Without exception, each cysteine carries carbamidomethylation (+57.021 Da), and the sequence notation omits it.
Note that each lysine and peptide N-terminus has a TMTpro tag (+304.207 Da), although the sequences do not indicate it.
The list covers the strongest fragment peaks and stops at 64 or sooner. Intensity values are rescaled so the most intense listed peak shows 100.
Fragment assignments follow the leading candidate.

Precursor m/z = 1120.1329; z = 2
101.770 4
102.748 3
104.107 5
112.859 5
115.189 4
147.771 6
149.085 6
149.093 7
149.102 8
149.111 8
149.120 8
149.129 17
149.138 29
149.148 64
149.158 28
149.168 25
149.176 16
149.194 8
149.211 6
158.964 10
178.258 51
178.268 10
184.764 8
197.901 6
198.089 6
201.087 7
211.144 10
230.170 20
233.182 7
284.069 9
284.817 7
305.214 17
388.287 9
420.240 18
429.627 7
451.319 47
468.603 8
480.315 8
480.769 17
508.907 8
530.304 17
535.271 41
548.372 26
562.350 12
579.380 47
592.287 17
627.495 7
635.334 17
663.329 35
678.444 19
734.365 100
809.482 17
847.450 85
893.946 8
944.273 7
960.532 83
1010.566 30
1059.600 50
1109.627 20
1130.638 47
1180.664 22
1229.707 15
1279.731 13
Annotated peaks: whole tag (305.214) | b1 (420.240) | y1 (451.319) | b2 (535.271) | y2-17 (562.350) | y2 (579.380) | b3 (592.287) | a4 (635.334) | b4 (663.329) | y3 (678.444) | b5 (734.365) | y4 (809.482) | b6 (847.450) | b7 (960.532) | y6 (1010.566) | b8 (1059.600) | y7 (1109.627) | b9 (1130.638) | y8 (1180.664) | b10 (1229.707) | y9 (1279.731)
Putative peptide: DDGAAILVAVSNMVQK
Match probability: 99%
Modifications: only the fixed ones; Theoretical neutral mass: 2238.2539 Da; Backbone bonds with an ion: 14 of 15; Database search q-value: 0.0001; Protein: NADH-ubiquinone oxidoreductase 75 kDa subunit, mitochondrial (Ndufs1, Q91VD9); Location: 484-499; Protein's organism: Mus musculus; Order taken from the database: S11-N12

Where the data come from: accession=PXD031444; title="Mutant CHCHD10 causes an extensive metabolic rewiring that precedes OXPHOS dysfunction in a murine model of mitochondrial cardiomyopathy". Source species: Mus musculus. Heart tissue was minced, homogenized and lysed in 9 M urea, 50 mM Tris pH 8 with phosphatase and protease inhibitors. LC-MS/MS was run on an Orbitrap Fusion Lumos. The sample: material: heart. The protease here was trypsin. The fragmentation method was HCD, and the measurements were made on Orbitrap Fusion Lumos.